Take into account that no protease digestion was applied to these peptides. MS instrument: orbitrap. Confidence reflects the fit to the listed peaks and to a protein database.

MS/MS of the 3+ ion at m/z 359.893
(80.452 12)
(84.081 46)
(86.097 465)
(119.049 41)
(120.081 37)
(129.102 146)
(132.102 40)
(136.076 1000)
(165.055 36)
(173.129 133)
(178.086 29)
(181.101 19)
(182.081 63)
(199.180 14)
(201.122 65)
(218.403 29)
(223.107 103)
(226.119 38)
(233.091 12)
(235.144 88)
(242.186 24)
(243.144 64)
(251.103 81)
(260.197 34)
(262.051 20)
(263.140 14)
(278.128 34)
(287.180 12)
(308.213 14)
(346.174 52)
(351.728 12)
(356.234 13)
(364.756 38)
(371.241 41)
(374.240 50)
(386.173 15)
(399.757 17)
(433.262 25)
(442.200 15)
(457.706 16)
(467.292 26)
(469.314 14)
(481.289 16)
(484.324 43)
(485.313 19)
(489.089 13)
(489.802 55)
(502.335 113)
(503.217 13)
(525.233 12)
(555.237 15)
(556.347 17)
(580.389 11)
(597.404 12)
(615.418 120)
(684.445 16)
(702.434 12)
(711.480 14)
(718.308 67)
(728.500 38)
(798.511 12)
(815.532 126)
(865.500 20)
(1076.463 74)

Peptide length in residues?
Peptide length = 9 residues.

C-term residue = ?
Leucine or isoleucine [L/I].

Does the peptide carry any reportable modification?
Nope.

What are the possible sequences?
1. VYSLIKNKI (confident)

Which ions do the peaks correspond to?
mz,ion
136.076,immonium Y
86.097,immonium L/I
173.129,int(SL-CO)
815.532,y7
615.418,y5
502.335,y4
223.107,int(YS-CO)
235.144,a2
251.103,int(YS)
201.122,int(SL)
243.144,int(KN)
489.802,y8^2
374.240,y3
84.081,immonium K-NH3
484.324,y4-H2O
371.241,int(KNK)
132.102,y1
364.756,y6^2
728.500,y6
260.197,y2
242.186,y2-H2O
485.313,y4-NH3
399.757,y7-NH3^2
481.289,y8-NH3^2
263.140,b2
308.213,y5^2
711.480,y6-NH3
469.314,int(LIKN)
233.091,int(YS-H2O)
798.511,y7-NH3

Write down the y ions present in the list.
y1, y2, y3, y4, y5, y6, y7 and y8.

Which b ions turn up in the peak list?
b2.

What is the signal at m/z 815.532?
The peak at m/z 815.532 belongs to y7, i.e. the last 7 residues (SLIKNKI), charge 1+.

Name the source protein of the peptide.
5'-AMP-activated protein kinase subunit gamma-2 (PRKAG2, Q9UGJ0), residues 374 to 382.